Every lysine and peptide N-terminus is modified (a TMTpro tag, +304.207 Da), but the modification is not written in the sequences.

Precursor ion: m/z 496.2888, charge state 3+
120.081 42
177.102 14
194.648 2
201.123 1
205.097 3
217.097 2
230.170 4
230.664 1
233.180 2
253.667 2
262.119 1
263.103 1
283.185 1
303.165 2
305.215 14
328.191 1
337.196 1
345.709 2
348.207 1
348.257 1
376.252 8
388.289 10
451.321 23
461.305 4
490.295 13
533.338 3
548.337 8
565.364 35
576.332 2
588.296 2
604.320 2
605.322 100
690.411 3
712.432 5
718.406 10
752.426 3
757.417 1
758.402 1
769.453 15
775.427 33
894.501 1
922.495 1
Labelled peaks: 451.321 [y1], 565.364 [y2], 283.185 [y2++], 712.432 [y3], 769.453 [y4], 376.252 [b1], 490.295 [b2], 605.322 [b3], 718.406 [b4], 775.427 [b5], 922.495 [b6], 548.337 [y2-NH3], 348.207 [y3-NH3++], 752.426 [y4-NH3], 588.296 [b3-NH3], 757.417 [b5-H2O], 758.402 [b5-NH3], 348.257 [a1], 690.411 [a4], 894.501 [a6], 177.102 [int(GF-CO)], 205.097 [int(GF)], 262.119 [int(FN)], 120.081 [F immonium], 305.215 [tag ion]
Proposed peptides:
1) ANDIGFNK (0.99)
PTMs: only the fixed ones
Chemical formula: C54[13C]14H109N13[15N]4O19
Error: +0.6 ppm
Matched intensity: 89%
Source protein: Small ribosomal subunit protein uS14A (RPS29A, P41057)
Location: 47-54
Precursor neutral mass: 1485.845 Da
Residues whose order the peaks leave open: none

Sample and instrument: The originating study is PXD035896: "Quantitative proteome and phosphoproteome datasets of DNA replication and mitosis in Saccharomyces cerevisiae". The sample was obtained from Saccharomyces cerevisiae. Recorded for this sample: strain: W303; material: cells; genotype: wild type; medium: YEPD (yeast extract, peptone, glucose); method: TMT isobaric labelling. The proteins were cleaved with trypsin. Method used for fragmentation: HCD.